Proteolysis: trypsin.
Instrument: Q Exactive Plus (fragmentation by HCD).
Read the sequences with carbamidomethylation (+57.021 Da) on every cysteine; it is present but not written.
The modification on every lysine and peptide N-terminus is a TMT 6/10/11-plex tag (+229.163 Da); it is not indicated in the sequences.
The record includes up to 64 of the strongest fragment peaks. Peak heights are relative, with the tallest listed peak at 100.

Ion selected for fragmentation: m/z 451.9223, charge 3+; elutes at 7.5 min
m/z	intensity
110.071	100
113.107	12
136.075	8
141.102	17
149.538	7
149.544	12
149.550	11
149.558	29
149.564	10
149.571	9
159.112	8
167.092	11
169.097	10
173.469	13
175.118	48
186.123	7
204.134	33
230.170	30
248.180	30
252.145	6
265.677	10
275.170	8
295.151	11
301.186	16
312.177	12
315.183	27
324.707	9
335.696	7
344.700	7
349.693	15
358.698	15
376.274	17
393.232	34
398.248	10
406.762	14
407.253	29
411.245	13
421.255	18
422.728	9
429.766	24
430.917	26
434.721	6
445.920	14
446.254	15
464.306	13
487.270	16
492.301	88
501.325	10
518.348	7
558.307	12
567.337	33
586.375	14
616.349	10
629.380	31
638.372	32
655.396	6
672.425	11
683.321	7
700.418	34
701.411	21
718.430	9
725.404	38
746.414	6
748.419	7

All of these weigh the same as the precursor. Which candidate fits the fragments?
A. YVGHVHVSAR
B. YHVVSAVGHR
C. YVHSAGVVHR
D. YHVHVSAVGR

It's C: YVHSAGVVHR. Matched b and y ion counts: 3 for A, 5 for B, 11 for C and 4 for D.

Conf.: near certain
Matched peaks: 110.071 is imm(H), 136.075 is imm(Y), 175.118 is y1, 230.170 is intact tag, 295.151 is y2-NH3, 312.177 is y2, 315.183 is b3++, 349.693 is b4-H2O++, 358.698 is b4++, 393.232 is b1, 411.245 is y3, 422.728 is b6++, 445.920 is precursor-H2O+++, 446.254 is precursor-H2O+++ isotope, 464.306 is a2, 492.301 is b2, 567.337 is y5, 638.372 is y6, 725.404 is y7